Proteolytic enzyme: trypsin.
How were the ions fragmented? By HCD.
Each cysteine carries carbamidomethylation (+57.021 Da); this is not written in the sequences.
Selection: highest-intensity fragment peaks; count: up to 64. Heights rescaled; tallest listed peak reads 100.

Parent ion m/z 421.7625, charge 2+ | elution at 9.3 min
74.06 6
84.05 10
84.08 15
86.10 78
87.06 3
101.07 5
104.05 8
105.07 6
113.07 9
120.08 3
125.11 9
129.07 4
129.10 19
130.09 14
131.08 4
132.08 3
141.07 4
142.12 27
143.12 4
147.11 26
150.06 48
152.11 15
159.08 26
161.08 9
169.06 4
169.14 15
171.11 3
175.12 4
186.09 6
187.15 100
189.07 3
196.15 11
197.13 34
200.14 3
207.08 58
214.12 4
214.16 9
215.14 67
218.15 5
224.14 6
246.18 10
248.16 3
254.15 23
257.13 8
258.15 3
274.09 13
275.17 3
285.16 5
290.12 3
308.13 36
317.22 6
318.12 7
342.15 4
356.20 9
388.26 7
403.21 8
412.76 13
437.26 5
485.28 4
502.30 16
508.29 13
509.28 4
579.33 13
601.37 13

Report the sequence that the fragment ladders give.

The precursor at m/z 421.7625 with charge 2+ has a neutral mass of 841.510 Da.

y ladder, starting at 19.018 for water plus a proton, read from the C-terminus:
y1 147.11: +128.09 = K
y2 246.18: +99.07 = V
y3 317.22: +71.04 = A
y4 388.26: +71.04 = A
y5 502.30: +114.04 = N
y6 601.37: +99.07 = V
The whole peptide (MH+) lies 241.15 above the last y ion, matching a gap that may be L/I + Q (this step gives no order)

So far the sequence reads [gap 241.15]VNAAVK, with masses in place of the unread parts.

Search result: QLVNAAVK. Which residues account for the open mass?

241.15 = QL (calculated 241.143)
The whole peptide comes to 841.502 Da, against 841.510 measured.

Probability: 0.99
Fragment annotation: 86.10 Imm-L/I; 147.11 y1; 129.10 y1-H2O; 502.30 y5; 84.08 Imm-K-NH3; 130.09 y1-NH3; 579.33 b6-H2O; 412.76 p-H2O(2+); 601.37 y6; 508.29 b5-H2O; 84.05 Imm-Q-NH3; 246.18 y2; 214.16 a2; 356.20 VNAA internal; 257.13 NAA internal; 388.26 y4; 317.22 y3; 224.14 b2-H2O; 101.07 a1; 437.26 b4-H2O; 285.16 VNA internal; 485.28 y5-NH3; 509.28 b5-NH3; 87.06 Imm-N